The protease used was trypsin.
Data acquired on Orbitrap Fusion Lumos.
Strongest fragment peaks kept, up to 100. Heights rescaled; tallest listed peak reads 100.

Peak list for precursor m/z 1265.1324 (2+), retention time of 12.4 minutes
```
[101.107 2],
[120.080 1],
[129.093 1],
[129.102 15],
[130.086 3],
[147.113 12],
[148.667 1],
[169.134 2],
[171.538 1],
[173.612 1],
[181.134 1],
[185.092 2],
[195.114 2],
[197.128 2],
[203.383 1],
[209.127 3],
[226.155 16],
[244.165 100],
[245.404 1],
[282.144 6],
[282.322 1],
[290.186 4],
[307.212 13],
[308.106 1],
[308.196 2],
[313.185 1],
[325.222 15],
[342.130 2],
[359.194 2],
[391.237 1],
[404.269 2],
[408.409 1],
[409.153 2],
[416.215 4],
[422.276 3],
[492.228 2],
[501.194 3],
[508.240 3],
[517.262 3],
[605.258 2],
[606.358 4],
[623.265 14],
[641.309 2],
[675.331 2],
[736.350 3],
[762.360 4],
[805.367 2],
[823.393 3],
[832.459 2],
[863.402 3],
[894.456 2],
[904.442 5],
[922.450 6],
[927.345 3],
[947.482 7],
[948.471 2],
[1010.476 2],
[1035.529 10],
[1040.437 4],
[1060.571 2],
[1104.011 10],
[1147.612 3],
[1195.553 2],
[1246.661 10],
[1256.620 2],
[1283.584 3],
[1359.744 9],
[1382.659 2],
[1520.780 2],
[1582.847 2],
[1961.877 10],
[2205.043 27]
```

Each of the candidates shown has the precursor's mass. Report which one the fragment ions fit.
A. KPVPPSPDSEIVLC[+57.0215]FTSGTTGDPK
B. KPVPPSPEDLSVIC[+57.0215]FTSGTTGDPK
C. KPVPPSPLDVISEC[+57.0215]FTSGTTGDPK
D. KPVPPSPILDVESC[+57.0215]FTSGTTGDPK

B. Looking at matched b and y ions, we get 19 for A, 22 for B, 15 for C and 15 for D.

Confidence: 98%
Identified fragments: 244.17 is y(2), 2205.04 is y(21), 226.16 is b(2), 325.22 is b(3), 129.10 is y(1)-H2O, 623.27 is int PPSPED, 307.21 is b(3)-H2O, 147.11 is y(1), 1246.66 is b(12), 1359.74 is b(13), 947.48 is b(9), 282.14 is int PPS, 606.36 is b(6), 416.22 is y(4), 762.36 is y(8), 422.28 is b(4), 517.26 is y(5), 130.09 is y(1)-NH3, 1283.58 is y(12), 209.13 is b(2)-NH3, 508.24 is int PPSPE, 1147.61 is b(11), 863.40 is y(9), 197.13 is int PV, 308.20 is b(3)-NH3, 1256.62 is precursor-NH3(2+), 675.33 is y(7), 101.11 is a(1), 1010.48 is y(10), 1060.57 is b(10), 185.09 is int PS, 342.13 is int PED, 409.15 is int C[+57.0215]FT, 195.11 is int PP, 359.19 is y(3), 641.31 is int PEDLSV, 1382.66 is y(13), 404.27 is b(4)-H2O, 832.46 is b(8), 169.13 is int PV-CO, 308.11 is int C[+57.0215]F, 391.24 is int PVPP, 120.08 is imm F